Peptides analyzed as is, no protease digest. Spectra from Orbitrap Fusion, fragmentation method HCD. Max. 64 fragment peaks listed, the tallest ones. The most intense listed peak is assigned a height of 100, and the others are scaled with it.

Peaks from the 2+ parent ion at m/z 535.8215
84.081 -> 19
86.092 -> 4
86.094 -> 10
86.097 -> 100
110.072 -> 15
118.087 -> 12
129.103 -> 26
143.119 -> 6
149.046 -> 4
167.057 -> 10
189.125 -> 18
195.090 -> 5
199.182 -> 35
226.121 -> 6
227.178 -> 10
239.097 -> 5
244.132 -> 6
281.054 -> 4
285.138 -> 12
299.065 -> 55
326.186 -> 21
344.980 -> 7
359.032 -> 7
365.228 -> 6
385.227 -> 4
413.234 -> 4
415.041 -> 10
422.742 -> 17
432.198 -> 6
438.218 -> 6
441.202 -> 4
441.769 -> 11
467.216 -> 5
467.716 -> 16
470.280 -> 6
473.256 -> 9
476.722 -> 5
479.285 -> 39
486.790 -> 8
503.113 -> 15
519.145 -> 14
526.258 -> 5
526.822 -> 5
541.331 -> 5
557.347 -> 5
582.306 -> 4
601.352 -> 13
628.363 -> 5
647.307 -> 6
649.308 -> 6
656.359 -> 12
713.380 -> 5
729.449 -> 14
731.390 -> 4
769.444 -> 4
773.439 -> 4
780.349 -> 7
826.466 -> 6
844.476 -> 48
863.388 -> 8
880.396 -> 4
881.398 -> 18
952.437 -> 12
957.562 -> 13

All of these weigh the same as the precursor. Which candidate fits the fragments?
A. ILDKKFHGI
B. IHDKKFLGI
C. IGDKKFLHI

Answer: A

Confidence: 99%
Peak identities: 86.097 (imm. L/I), 844.476 (y7), 479.285 (y8^2+), 199.182 (a2), 326.186 (y3), 84.081 (imm. K-17), 189.125 (y2), 422.742 (y7^2+), 110.072 (imm. H), 729.449 (y6), 957.562 (y8), 601.352 (y5), 285.138 (internal-FH), 441.769 (b7^2+), 227.178 (b2), 473.256 (y4), 365.228 (y6^2+), 470.280 (b8^2+), 826.466 (y7-18), 244.132 (internal-DK), 541.331 (internal-KKFH), 526.822 (p-18^2+), 195.090 (internal-HG), 413.234 (internal-KFH)